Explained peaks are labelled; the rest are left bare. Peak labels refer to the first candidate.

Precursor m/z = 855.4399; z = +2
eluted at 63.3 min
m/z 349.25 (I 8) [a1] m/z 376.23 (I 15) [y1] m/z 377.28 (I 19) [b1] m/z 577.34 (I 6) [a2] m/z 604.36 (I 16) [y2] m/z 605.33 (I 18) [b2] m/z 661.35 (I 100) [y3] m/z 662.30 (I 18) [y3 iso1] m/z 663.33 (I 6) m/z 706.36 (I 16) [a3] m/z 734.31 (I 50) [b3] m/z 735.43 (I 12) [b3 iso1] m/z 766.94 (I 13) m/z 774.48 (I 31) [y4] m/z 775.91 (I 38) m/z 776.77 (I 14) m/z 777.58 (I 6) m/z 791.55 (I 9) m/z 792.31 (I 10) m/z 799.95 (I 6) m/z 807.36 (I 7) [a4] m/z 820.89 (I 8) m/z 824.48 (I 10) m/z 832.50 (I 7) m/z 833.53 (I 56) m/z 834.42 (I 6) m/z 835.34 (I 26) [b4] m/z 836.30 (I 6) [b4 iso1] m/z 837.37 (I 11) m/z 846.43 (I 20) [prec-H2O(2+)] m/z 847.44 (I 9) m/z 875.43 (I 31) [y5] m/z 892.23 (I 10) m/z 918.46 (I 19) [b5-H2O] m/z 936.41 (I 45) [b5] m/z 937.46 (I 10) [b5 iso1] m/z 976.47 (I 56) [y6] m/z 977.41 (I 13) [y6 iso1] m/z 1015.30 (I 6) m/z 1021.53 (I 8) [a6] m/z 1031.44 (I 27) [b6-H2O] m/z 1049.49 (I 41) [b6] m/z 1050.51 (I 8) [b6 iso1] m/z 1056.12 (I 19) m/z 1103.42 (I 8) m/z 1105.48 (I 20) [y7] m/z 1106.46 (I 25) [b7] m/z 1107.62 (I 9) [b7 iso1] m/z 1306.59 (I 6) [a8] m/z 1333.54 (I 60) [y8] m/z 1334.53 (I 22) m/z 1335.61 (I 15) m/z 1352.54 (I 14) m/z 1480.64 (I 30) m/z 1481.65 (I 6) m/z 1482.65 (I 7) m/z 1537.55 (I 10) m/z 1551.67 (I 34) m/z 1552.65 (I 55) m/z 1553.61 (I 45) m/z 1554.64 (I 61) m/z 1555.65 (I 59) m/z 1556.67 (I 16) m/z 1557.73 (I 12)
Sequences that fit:
1. (tmt)-FC(nem)ETTIGC(nem)K(tmt) (0.99)
Modifications: a TMT 6/10/11-plex tag on the N-terminus, N-ethylmaleimide on C2, N-ethylmaleimide on C8 and a TMT 6/10/11-plex tag on K9 | Molecular formula: C70[13C]8H122N14[15N]2O22S2 | Explained intensity: 54% | From protein: Glycerol-3-phosphate dehydrogenase [NAD(+)], cytoplasmic (Gpd1, P13707) | Location: 161-169 | Observed mass: 1708.865 Da

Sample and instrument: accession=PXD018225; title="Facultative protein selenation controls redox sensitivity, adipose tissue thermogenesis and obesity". The material is from Mus musculus. The digest was prepared with trypsin. The peptide ions were fragmented by CID; the mass spectrometer was LTQ Orbitrap Velos. Fragment m/z values are accurate only to about 0.5.